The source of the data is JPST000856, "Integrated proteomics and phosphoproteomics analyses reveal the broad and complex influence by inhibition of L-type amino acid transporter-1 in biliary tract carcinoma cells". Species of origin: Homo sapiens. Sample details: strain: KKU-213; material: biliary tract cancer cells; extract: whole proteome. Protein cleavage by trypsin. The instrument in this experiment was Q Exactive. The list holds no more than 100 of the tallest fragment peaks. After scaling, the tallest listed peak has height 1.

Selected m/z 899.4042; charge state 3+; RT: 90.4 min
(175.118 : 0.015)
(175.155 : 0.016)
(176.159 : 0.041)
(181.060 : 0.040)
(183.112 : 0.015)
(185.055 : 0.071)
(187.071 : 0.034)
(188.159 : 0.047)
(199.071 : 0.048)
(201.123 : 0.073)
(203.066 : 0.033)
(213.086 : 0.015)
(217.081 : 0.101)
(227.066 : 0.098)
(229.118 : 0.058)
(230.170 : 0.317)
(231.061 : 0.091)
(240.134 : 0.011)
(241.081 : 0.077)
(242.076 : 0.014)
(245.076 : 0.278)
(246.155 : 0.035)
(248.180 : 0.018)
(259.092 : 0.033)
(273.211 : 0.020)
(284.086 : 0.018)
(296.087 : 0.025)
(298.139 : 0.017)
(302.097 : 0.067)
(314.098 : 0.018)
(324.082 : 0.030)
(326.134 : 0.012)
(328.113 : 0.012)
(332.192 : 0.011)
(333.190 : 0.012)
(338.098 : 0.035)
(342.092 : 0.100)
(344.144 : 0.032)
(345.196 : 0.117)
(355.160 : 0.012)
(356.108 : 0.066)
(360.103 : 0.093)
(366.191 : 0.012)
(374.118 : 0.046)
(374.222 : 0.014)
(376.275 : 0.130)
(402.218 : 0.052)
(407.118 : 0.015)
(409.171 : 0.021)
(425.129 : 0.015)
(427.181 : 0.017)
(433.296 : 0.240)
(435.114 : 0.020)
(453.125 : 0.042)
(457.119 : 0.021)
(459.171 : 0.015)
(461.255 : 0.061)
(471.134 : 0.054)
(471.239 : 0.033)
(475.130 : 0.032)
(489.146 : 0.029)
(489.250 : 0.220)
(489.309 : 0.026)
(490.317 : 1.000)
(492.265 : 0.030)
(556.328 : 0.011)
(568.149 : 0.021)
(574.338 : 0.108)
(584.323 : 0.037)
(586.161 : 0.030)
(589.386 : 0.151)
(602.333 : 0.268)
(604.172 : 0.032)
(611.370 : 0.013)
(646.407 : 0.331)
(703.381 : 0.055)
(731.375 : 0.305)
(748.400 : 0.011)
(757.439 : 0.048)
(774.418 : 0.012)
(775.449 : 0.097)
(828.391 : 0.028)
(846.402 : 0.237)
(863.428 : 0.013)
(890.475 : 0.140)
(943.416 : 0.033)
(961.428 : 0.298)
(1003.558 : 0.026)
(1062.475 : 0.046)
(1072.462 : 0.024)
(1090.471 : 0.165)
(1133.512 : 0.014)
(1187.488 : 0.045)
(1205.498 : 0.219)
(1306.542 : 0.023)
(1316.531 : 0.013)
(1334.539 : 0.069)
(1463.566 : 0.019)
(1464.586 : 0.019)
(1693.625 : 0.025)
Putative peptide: (tmt)-DGSLEDDEDEEDDLDEGVGGK(tmt) (0.99)
Modifications: a TMT 6/10/11-plex tag on the N-terminus and a TMT 6/10/11-plex tag on K21; Elemental formula: C103[13C]8H172N24[15N]2O51; Share of listed intensity explained: 86%; Bond coverage: 18 of 20; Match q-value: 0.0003; From protein: General transcription factor 3C polypeptide 1 (GTF3C1, Q12789); Precursor neutral mass: 2695.191 Da
Assigned peaks: int SL-H2O at 183.11 | int EG at 187.07 | int SL at 201.12 | int DD-CO at 203.07 | int ED-CO at 217.08 | int ED-H2O at 227.07 | int DL at 229.12 | intact tag at 230.17 | int DD at 231.06 | int EE-H2O at 241.08 | int ED at 245.08 | int EE at 259.09 | int DEG-H2O at 284.09 | int DEG at 302.10 | int EDD-H2O at 342.09 | int DDL at 344.14 | b1+ at 345.20 | int EDE-H2O at 356.11 | int EDD at 360.10 | int EDE at 374.12 | a2+ at 374.22 | y1+ at 376.28 | b2+ at 402.22 | y2+ at 433.30 | int DDLD at 459.17 | a3+ at 461.26 | b3-H2O+ at 471.24 | int DDED at 475.13 | int EDDE at 489.15 | b3+ at 489.25 | y3+ at 490.32 | a4+ at 574.34 | b4-H2O+ at 584.32 | y4+ at 589.39 | b4+ at 602.33 | y5+ at 646.41 | a5+ at 703.38 | b5+ at 731.38 | y6-H2O+ at 757.44 | y6+ at 775.45 | b6-H2O+ at 828.39 | b6+ at 846.40 | y7+ at 890.48 | b7-H2O+ at 943.42 | b7+ at 961.43 | y8+ at 1003.56 | a8+ at 1062.48 | b8-H2O+ at 1072.46 | b8+ at 1090.47 | b9-H2O+ at 1187.49 | b9+ at 1205.50 | a10+ at 1306.54 | b10-H2O+ at 1316.53 | b10+ at 1334.54 | b13+ at 1693.63